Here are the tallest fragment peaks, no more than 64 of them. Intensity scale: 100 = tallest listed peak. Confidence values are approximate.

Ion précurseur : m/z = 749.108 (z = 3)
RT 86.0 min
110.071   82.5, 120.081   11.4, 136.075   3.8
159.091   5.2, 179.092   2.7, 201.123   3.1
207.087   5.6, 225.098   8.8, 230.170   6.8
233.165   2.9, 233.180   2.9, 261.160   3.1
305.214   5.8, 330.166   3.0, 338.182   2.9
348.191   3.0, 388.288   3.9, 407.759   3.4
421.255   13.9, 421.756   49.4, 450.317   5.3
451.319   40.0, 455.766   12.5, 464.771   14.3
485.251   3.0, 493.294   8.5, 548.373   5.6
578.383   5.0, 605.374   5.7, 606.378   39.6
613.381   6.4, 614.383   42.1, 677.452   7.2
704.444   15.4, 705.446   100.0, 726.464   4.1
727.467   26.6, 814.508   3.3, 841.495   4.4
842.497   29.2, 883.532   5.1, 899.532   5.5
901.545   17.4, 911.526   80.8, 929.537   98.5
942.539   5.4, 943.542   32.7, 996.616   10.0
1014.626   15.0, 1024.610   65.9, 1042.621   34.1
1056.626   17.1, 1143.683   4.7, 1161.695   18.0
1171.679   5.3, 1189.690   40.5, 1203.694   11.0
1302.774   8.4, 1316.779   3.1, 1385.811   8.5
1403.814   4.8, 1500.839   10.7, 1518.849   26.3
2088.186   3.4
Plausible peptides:
#1 (tmtpro)-STLVHSLFLTDLYK(tmtpro) | 99%
Modifications: a TMTpro tag on the N-terminus and a TMTpro tag on K14; Chemical formula: C93[13C]14H171N19[15N]4O28; Theoretical neutral mass: 2244.3015 Da; Share of listed intensity explained: 84%; Cleavages seen: 12 of 13; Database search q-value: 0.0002; Neutral mass: 2244.302 Da; Order not fixed by the main ion series: S1-T2
Annotation:
- 110.071: immonium H
- 120.081: immonium F
- 136.075: immonium Y
- 201.123: internal SL
- 207.087: internal HS-H2O
- 225.098: internal HS
- 233.165: internal LF-CO
- 261.160: internal LF
- 305.214: intact tag
- 330.166: internal LTD
- 338.182: internal HSL
- 348.191: internal SLF
- 421.756: b5(2+)
- 451.319: y1
- 485.251: internal HSLF
- 493.294: b2
- 578.383: a3
- 606.378: b3
- 614.383: y2
- 677.452: a4
- 705.446: b4
- 727.467: y3
- 901.545: a6
- 911.526: b6-H2O
- 929.537: b6
- 943.542: y5
- 1014.626: a7
- 1024.610: b7-H2O
- 1042.621: b7
- 1056.626: y6
- 1161.695: a8
- 1171.679: b8-H2O
- 1189.690: b8
- 1203.694: y7
- 1302.774: b9
- 1316.779: y8
- 1385.811: b10-H2O
- 1403.814: b10
- 1500.839: b11-H2O
- 1518.849: b11

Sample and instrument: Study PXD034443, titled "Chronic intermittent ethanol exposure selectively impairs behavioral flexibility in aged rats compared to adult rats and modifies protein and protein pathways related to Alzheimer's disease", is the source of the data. Taxonomy: Rattus norvegicus. Conditions of this sample: material: hippocampus; time: young adult (8 weeks old at start); tmt mix: ethanol gavage and water gavage rats; fraction: 21. The protease used was trypsin. Data acquired on Q Exactive HF.